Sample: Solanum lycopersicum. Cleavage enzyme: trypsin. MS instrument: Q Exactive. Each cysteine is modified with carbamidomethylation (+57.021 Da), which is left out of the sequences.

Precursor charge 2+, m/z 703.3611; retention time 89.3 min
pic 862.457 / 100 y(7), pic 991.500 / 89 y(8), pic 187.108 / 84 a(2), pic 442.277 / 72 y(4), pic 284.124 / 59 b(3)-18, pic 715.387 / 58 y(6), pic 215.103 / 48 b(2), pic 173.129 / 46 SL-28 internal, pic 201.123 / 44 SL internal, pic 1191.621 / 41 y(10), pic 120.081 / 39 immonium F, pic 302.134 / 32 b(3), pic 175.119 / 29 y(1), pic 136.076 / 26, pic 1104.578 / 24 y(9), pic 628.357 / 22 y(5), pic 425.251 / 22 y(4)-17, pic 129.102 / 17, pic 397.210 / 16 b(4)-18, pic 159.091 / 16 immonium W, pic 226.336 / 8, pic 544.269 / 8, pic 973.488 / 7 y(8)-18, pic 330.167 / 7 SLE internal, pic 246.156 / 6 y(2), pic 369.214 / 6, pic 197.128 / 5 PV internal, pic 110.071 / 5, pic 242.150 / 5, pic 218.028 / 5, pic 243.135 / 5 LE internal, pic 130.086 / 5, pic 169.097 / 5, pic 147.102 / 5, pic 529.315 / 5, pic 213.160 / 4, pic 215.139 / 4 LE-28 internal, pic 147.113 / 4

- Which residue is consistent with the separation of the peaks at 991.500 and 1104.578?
  The spacing comes out at 113.078. That corresponds to leucine or isoleucine (L/I), residue mass 113.084.

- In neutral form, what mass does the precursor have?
  The value is 1404.708 Da, the product of (m/z − 1.00728) and 2.

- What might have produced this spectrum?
  #1 DVSLEFSWPVAR - 99%

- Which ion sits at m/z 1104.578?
  m/z 1104.578 is y(9): the last 9 residues (LEFSWPVAR), charge 1+.

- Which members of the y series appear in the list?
  y1, y2, y4, y5, y6, y7, y8, y9 and y10.

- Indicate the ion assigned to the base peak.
  The peak at m/z 862.457 comes from y(7), that is, the last 7 residues (FSWPVAR), charge 1+.